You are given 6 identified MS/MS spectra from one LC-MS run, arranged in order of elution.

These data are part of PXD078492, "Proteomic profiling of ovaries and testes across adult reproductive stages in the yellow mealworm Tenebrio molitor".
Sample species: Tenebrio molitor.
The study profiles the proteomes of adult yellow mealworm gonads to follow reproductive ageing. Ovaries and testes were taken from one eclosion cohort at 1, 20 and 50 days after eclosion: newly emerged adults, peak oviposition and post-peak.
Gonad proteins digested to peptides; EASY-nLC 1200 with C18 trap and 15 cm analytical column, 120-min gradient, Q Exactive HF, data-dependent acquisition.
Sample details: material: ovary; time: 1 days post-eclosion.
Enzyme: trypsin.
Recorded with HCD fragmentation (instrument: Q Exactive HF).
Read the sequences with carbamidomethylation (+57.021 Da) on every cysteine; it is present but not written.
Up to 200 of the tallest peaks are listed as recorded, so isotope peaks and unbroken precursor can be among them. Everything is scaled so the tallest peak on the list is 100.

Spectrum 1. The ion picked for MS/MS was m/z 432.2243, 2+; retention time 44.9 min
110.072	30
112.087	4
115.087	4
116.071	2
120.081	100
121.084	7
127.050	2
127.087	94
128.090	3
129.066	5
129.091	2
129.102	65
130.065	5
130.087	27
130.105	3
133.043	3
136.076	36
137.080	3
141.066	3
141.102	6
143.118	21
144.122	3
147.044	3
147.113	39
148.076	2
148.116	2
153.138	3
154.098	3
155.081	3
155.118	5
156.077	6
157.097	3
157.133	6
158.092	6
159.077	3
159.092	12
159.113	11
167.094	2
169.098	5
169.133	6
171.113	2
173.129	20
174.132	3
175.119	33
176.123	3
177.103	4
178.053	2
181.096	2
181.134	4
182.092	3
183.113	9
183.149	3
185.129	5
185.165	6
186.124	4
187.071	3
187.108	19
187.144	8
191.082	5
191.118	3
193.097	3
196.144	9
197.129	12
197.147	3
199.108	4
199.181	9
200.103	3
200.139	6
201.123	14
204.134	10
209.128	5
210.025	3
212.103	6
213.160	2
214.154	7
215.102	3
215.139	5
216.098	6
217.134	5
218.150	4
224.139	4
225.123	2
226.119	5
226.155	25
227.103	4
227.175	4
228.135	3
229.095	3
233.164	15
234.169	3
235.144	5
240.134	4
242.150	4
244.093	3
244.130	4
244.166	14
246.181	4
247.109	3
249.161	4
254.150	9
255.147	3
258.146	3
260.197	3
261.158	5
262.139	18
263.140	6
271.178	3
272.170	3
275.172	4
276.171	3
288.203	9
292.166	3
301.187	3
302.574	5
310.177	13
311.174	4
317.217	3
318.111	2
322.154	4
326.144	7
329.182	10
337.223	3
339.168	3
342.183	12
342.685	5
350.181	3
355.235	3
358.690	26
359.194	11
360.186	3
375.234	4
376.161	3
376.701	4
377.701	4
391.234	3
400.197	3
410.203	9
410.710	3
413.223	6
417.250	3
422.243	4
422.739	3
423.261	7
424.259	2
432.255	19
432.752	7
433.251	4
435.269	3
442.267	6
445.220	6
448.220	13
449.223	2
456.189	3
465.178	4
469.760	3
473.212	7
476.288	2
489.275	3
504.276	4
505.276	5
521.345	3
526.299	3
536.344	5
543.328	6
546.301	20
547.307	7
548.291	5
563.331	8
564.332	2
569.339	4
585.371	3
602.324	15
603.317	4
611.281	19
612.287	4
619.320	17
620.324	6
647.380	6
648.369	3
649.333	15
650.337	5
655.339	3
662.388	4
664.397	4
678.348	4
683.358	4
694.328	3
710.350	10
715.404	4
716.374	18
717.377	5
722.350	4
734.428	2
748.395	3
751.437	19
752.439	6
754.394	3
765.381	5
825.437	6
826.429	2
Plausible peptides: {"FPNNFPK": "very high"}
Molecular formula: C42H58N10O10; Theoretical neutral mass: 862.4337 Da; Share of listed intensity explained: 27%; Backbone bonds with an ion: 6 of 6; Protein match: Uncharacterized protein (GEV33_009913, A0A8J6HEW9)
Labelled peaks:
m/z 120.081: imm F
m/z 129.102: y1-18
m/z 147.113: y1
m/z 130.087: y1-17
m/z 358.690: y6^2
m/z 226.155: y2-18
m/z 716.374: y6
m/z 619.320: y5
m/z 244.166: y2
m/z 359.194: y6^2 isotope
m/z 121.084: imm F isotope
m/z 473.212: b4
m/z 326.144: int(PNN)
m/z 620.324: y5 isotope
m/z 445.220: a4
m/z 217.134: a2
m/z 717.377: y6 isotope
m/z 505.276: y4
m/z 130.105: y1-18 isotope
m/z 391.234: y3
m/z 456.189: b4-17
m/z 350.181: y6-17^2
m/z 376.161: int(NNF)
m/z 148.116: y1 isotope

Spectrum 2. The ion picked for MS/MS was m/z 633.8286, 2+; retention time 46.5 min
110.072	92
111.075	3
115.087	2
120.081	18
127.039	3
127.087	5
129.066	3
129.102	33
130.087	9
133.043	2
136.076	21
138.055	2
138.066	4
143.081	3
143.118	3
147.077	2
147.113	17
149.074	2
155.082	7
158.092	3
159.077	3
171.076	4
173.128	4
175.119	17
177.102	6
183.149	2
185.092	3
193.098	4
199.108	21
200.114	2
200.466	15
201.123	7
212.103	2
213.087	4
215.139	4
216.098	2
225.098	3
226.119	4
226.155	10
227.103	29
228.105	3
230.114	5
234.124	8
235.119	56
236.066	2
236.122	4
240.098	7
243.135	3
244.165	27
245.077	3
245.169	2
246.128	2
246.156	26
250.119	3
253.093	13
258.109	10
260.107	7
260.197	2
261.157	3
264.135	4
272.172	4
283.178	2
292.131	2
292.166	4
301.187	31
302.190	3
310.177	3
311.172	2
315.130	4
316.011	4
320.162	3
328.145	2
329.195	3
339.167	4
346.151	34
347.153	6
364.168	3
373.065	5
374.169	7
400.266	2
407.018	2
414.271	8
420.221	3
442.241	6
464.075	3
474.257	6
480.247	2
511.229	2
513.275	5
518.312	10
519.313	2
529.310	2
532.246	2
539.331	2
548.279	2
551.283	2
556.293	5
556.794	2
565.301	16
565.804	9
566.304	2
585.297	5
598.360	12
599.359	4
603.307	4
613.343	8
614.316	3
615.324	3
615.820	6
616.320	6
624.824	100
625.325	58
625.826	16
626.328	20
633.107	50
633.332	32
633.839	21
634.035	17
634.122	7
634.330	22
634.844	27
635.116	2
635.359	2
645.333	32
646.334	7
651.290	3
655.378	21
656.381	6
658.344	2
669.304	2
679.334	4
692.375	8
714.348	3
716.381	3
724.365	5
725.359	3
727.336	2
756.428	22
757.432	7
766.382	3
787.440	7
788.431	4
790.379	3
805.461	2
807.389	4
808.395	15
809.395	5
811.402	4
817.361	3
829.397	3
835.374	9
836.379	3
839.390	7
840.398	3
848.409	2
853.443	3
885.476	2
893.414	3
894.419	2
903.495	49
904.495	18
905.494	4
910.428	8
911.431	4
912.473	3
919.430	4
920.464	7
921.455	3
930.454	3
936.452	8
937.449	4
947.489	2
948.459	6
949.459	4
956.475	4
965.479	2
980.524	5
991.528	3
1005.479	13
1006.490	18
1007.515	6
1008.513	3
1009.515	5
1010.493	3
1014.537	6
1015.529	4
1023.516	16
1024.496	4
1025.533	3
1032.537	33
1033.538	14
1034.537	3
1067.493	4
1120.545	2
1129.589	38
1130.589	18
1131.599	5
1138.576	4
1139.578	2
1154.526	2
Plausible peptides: {"HPEFTGPSLGPK": "very high"}
Molecular formula: C58H87N15O17; Theoretical neutral mass: 1265.6404 Da; Share of listed intensity explained: 54%; Backbone bonds with an ion: 10 of 11; Protein match: Calponin-homology (CH) domain-containing protein (GEV33_008924, A0A8J6HGR7)
Labelled peaks:
m/z 624.824: parent-18^2
m/z 110.072: imm H
m/z 625.325: parent-18^2 isotope
m/z 235.119: b2
m/z 903.495: y9
m/z 1129.589: y11
m/z 346.151: b3-18
m/z 129.102: y1-18
m/z 1032.537: y10
m/z 301.187: y3
m/z 227.103: int(PE)
m/z 244.165: y2
m/z 756.428: y8
m/z 199.108: int(PE-28)
m/z 655.378: y7
m/z 626.328: parent-18^2 3rd isotope
m/z 904.495: y9 isotope
m/z 1130.589: y11 isotope
m/z 120.081: imm F
m/z 147.113: y1
m/z 565.301: y11^2
m/z 625.826: parent-18^2 2nd isotope
m/z 1033.538: y10 isotope
m/z 1005.479: b10-18
m/z 598.360: y6
m/z 226.155: y2-18
m/z 565.804: y11^2 isotope
m/z 835.374: b8-18
m/z 130.087: y1-17
m/z 414.271: y4
m/z 374.169: int(PEF)
m/z 757.432: y8 isotope
m/z 155.082: int(GP)
m/z 948.459: b9-18
m/z 656.381: y7 isotope
m/z 347.153: b3-18 isotope
m/z 1131.599: y11 2nd isotope
m/z 556.293: y11-18^2
m/z 127.087: int(GP-28)
m/z 236.122: b2 isotope
m/z 905.494: y9 2nd isotope
m/z 599.359: y6 isotope
m/z 949.459: b9-18 isotope
m/z 836.379: b8-18 isotope
m/z 302.190: y3 isotope
m/z 185.092: int(PS)
m/z 228.105: int(PE) isotope
m/z 111.075: imm H isotope
m/z 651.290: b6-18
m/z 159.077: int(TG)
m/z 1034.537: y10 2nd isotope
m/z 556.794: y11-18^2 isotope
m/z 283.178: y3-18
m/z 566.304: y11^2 2nd isotope
m/z 669.304: b6
m/z 245.169: y2 isotope
m/z 1120.545: b11
m/z 885.476: y9-18
m/z 511.229: b4
Likely interfering peptide: LSMQYPQSTGR, 2+, precursor 634.31. Ions: y1 175.119, b2 201.123, y4 420.221, y5 548.279, y6 645.333, y7 808.395, y8 936.452, y9 1067.493, y10 1154.526

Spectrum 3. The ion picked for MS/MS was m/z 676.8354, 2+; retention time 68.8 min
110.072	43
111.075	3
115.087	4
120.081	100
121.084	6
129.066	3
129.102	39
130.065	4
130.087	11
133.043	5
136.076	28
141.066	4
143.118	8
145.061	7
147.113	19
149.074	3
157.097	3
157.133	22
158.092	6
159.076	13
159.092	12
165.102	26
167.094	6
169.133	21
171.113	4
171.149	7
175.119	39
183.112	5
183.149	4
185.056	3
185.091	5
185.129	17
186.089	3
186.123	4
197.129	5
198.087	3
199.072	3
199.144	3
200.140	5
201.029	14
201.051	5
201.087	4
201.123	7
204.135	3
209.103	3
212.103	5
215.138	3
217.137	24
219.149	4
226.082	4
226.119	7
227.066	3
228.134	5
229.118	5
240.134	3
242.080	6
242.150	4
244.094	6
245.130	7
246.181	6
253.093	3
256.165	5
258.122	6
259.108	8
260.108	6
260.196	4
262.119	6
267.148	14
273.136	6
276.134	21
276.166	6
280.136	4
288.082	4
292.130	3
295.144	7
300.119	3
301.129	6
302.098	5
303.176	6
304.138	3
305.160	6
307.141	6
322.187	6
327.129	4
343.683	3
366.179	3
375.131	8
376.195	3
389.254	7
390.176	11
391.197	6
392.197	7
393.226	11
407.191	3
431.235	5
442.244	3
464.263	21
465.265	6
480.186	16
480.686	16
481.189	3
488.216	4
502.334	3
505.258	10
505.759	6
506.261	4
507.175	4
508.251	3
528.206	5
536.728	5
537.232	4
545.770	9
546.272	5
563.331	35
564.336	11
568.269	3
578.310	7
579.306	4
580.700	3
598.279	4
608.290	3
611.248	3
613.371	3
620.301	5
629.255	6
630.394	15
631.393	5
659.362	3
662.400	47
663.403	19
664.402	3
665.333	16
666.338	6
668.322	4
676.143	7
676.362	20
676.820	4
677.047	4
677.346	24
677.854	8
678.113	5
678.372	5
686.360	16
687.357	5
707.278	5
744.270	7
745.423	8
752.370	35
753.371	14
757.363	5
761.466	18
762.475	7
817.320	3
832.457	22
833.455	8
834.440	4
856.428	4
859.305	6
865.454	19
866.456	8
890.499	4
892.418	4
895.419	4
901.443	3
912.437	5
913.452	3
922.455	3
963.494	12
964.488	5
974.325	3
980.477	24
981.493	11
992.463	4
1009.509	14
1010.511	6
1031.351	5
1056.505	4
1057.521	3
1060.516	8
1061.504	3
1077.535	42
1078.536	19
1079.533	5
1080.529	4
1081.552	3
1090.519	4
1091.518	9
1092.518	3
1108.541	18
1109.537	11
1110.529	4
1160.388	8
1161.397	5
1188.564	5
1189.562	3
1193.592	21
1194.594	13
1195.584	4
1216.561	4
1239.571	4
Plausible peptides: {"IMQDLSSFQGAR": "very high"}
Molecular formula: C57H93N17O19S; Theoretical neutral mass: 1351.6554 Da; Share of listed intensity explained: 23%; Backbone bonds with an ion: 10 of 11; Protein match: Uncharacterized protein (GEV33_013199, A0A8J6L2V6)
Labelled peaks:
m/z 120.081: imm F
m/z 175.119: y1
m/z 752.370: y7
m/z 980.477: y9
m/z 217.137: a2
m/z 865.454: y8
m/z 1108.541: y10
m/z 665.333: y6
m/z 753.371: y7 isotope
m/z 1109.537: y10 isotope
m/z 545.770: y10-18^2
m/z 1091.518: y10-17
m/z 375.131: int(MQD)
m/z 866.456: y8 isotope
m/z 245.130: b2
m/z 578.310: y5
m/z 121.084: imm F isotope
m/z 666.338: y6 isotope
m/z 158.092: y1-17
m/z 303.176: y3
m/z 546.272: y10-18^2 isotope
m/z 757.363: b7-18
m/z 620.301: y11^2
m/z 431.235: y4
m/z 488.216: b4
m/z 1239.571: y11
m/z 1090.519: y10-18
m/z 668.322: parent-17^2
m/z 1092.518: y10-17 isotope

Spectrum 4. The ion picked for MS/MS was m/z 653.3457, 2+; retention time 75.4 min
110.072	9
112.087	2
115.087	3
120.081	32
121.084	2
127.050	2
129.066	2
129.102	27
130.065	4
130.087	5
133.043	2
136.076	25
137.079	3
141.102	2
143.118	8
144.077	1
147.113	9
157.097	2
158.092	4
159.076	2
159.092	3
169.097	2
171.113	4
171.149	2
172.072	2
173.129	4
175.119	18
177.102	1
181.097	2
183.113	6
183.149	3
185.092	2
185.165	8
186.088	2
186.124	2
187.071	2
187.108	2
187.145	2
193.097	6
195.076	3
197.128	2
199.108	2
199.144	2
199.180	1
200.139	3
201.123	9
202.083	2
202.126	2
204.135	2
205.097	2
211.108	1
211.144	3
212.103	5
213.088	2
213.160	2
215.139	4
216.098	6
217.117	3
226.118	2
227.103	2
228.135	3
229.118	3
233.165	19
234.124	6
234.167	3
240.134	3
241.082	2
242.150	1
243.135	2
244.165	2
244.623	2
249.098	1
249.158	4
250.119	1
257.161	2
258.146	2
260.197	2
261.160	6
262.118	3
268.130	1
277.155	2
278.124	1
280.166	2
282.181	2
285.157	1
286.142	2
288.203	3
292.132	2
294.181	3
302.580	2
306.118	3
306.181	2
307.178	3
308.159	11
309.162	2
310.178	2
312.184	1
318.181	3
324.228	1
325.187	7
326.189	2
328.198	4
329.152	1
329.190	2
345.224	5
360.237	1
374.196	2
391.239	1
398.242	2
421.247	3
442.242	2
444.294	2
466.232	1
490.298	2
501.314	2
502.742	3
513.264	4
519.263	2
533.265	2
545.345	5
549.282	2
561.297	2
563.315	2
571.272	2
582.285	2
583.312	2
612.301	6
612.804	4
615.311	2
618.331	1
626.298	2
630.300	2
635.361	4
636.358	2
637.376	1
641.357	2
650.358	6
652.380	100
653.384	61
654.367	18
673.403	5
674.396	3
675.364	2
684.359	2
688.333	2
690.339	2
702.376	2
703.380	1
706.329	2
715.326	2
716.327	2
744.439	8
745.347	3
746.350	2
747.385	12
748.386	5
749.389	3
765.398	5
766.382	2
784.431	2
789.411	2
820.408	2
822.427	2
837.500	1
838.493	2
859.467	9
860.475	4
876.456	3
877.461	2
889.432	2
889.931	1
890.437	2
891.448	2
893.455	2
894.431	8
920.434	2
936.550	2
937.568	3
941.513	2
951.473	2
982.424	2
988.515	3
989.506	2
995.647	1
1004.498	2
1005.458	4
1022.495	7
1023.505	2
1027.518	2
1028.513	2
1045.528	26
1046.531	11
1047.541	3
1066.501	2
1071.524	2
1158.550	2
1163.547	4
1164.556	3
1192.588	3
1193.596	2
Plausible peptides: {"LFGEDAQTVGIR": "very high"}
Molecular formula: C57H92N16O19; Theoretical neutral mass: 1304.6725 Da; Share of listed intensity explained: 22%; Backbone bonds with an ion: 11 of 11; Protein match: Hypoxia up-regulated protein 1 (GEV33_013137, A0A8J6H7H4)
Labelled peaks:
m/z 120.081: imm F
m/z 1045.528: y10
m/z 233.165: a2
m/z 175.119: y1
m/z 1046.531: y10 isotope
m/z 859.467: y8
m/z 744.439: y7
m/z 261.160: b2
m/z 345.224: y3
m/z 545.345: y5
m/z 673.403: y6
m/z 158.092: y1-17
m/z 860.475: y8 isotope
m/z 328.198: y3-17
m/z 1192.588: y11
m/z 988.515: y9
m/z 240.134: int(TVG-18)
m/z 1047.541: y10 2nd isotope
m/z 318.181: b3
m/z 234.167: a2 isotope
m/z 288.203: y2
m/z 121.084: imm F isotope
m/z 1027.518: y10-18
m/z 444.294: y4
m/z 1193.596: y11 isotope
m/z 258.146: int(TVG)
m/z 112.087: imm R-17
m/z 1028.513: y10-18 isotope

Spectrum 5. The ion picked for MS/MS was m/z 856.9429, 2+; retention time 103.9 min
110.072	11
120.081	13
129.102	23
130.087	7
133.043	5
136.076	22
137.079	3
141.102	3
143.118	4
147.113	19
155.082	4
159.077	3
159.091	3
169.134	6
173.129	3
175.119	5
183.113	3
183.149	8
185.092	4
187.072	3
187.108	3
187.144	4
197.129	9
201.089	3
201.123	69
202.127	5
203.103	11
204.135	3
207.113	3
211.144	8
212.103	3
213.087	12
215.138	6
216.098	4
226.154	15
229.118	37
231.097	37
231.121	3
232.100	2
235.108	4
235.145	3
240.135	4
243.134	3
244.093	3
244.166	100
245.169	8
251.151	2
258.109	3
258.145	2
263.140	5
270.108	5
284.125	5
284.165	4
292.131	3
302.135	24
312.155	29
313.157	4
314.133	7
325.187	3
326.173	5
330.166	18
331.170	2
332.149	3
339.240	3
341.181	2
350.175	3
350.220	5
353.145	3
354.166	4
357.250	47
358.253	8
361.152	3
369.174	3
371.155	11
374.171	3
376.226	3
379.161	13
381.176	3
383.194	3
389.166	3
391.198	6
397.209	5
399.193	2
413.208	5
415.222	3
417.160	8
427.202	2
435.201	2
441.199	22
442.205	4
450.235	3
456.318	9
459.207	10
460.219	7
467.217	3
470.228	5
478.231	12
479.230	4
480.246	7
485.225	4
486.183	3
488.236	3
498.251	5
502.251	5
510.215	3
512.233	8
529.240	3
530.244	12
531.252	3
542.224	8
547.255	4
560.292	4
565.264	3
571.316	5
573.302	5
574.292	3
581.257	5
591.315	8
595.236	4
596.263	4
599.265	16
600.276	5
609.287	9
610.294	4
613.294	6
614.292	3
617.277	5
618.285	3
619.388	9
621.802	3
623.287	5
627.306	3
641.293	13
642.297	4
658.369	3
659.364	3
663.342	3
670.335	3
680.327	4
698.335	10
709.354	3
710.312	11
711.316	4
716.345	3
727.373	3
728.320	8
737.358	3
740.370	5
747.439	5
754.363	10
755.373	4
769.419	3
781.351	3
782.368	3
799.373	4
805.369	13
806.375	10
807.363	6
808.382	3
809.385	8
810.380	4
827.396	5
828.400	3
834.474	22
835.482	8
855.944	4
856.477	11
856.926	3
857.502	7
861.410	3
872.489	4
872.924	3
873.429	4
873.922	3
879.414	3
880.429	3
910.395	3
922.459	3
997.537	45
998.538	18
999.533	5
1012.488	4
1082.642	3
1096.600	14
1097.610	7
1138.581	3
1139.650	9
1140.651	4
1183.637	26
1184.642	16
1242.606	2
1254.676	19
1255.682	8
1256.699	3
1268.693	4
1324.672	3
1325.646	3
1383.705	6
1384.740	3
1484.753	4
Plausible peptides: {"DITEASVYSQYVLPK": "very high"}
Molecular formula: C78H121N17O26; Theoretical neutral mass: 1711.8669 Da; Share of listed intensity explained: 64%; Backbone bonds with an ion: 13 of 14; Protein match: Small ribosomal subunit protein eS26 (GEV33_005983, A0A8J6HM44)
Labelled peaks:
m/z 244.166: y2
m/z 201.123: a2
m/z 357.250: y3
m/z 997.537: y8
m/z 229.118: b2
m/z 231.097: int(TE)
m/z 312.155: b3-18
m/z 1183.637: y10
m/z 302.135: int(TEA)
m/z 129.102: y1-18
m/z 834.474: y7
m/z 441.199: b4-18
m/z 136.076: imm Y
m/z 1254.676: y11
m/z 147.113: y1
m/z 998.538: y8 isotope
m/z 330.166: b3
m/z 599.265: b6-18
m/z 1184.642: y10 isotope
m/z 226.154: y2-18
m/z 1096.600: y9
m/z 379.161: int(YSQ)
m/z 478.231: int(VYSQ)
m/z 213.087: int(TE-18)
m/z 530.244: b5
m/z 203.103: int(TE-28)
m/z 459.207: b4
m/z 698.335: b7-18
m/z 619.388: y5
m/z 197.129: int(IT-18)
m/z 456.318: y4
m/z 512.233: b5-18
m/z 1255.682: y11 isotope
m/z 183.149: int(LP-28)
m/z 211.144: int(LP)
m/z 835.482: y7 isotope
m/z 358.253: y3 isotope
m/z 542.224: int(YSQY)
m/z 245.169: y2 isotope
m/z 1097.610: y9 isotope
m/z 130.087: y1-17
m/z 1383.705: y12
m/z 215.138: int(IT)
m/z 391.198: int(QYV)
m/z 502.251: a5
m/z 617.277: b6
m/z 284.125: int(TEA-18)
m/z 747.439: y6
m/z 202.127: a2 isotope
m/z 999.533: y8 2nd isotope
m/z 263.140: int(VY)
m/z 216.098: int(SQ)
m/z 479.230: int(VYSQ) isotope
m/z 240.135: int(ASV-18)
m/z 442.205: b4-18 isotope
m/z 1484.753: y13
m/z 187.144: int(IT-28)
m/z 313.157: b3-18 isotope
m/z 361.152: int(YSQ-18)
m/z 389.166: int(TEAS)
m/z 376.226: int(YVL)
m/z 292.131: int(QY)
m/z 235.145: int(VY-28)
m/z 339.240: y3-18
m/z 201.089: int(EA)
m/z 879.414: b8
m/z 159.077: int(AS)
m/z 415.222: int(ITEA)
m/z 618.285: b6 isotope
m/z 716.345: b7
m/z 531.252: b5 isotope
m/z 137.079: imm Y isotope
m/z 187.108: int(SV)
m/z 258.145: int(ASV)
m/z 331.170: b3 isotope
m/z 232.100: int(TE) isotope

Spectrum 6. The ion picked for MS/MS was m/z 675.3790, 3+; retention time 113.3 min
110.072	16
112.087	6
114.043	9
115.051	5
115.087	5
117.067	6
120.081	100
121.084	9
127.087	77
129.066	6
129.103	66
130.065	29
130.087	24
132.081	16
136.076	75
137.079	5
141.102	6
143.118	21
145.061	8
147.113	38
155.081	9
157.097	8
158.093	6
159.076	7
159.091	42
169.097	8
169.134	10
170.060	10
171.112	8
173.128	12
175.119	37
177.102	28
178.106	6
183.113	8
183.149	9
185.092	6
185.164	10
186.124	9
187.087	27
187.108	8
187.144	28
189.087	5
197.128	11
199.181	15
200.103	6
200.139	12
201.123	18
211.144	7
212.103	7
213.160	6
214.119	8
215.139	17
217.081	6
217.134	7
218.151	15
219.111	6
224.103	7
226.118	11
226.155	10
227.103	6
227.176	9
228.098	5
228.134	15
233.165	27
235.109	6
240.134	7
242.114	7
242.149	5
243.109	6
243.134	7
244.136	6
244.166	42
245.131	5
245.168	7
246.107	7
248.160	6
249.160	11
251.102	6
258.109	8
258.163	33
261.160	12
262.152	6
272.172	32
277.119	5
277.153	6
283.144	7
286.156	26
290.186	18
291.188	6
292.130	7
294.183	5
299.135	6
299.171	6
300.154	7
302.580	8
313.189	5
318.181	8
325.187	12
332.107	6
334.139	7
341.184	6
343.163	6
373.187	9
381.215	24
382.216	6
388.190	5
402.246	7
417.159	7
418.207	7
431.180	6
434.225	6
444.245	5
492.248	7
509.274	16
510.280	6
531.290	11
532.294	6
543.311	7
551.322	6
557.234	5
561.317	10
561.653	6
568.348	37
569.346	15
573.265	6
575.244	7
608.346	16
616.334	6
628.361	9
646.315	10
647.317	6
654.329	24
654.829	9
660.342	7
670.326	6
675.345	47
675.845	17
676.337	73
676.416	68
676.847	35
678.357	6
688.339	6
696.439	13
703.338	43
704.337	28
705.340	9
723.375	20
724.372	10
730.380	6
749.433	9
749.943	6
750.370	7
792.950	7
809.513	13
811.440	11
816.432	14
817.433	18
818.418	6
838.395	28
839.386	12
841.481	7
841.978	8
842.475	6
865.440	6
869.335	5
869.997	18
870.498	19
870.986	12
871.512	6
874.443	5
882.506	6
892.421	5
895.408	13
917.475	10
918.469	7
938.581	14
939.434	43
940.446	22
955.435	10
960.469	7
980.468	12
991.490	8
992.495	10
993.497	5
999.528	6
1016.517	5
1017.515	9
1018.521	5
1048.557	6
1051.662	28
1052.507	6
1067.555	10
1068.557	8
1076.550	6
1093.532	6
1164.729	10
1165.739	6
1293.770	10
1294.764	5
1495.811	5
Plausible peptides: {"VWGPSGFEILELKPNLPK": "very high"}
Molecular formula: C97H150N22O25; Theoretical neutral mass: 2023.1142 Da; Share of listed intensity explained: 25%; Backbone bonds with an ion: 13 of 17; Protein match: Uncharacterized protein (GEV33_009503, A0A8J6HEN8)
Labelled peaks:
m/z 120.081: imm F
m/z 129.103: y1-18
m/z 159.091: imm W
m/z 244.166: y2
m/z 147.113: y1
m/z 568.348: y5
m/z 258.163: a2
m/z 1051.662: y9
m/z 286.156: b2
m/z 130.087: y1-17
m/z 870.498: y16^2 isotope
m/z 869.997: y16^2
m/z 569.346: y5 isotope
m/z 938.581: y8
m/z 696.439: y6
m/z 809.513: y7
m/z 325.187: int(PNL)
m/z 226.155: y2-18
m/z 1293.770: y11
m/z 1164.729: y10
m/z 749.433: y13^2
m/z 121.084: imm F isotope
m/z 841.978: y15^2 isotope
m/z 242.114: int(GPS)
m/z 292.130: int(SGF)
m/z 792.950: y14^2
m/z 841.481: y15^2
m/z 245.168: y2 isotope
m/z 224.103: int(GPS-18)
m/z 334.139: int(GFE)
m/z 1165.739: y10 isotope
m/z 299.135: int(GPSG)
m/z 551.322: y5-17
m/z 842.475: y15^2 2nd isotope
m/z 1294.764: y11 isotope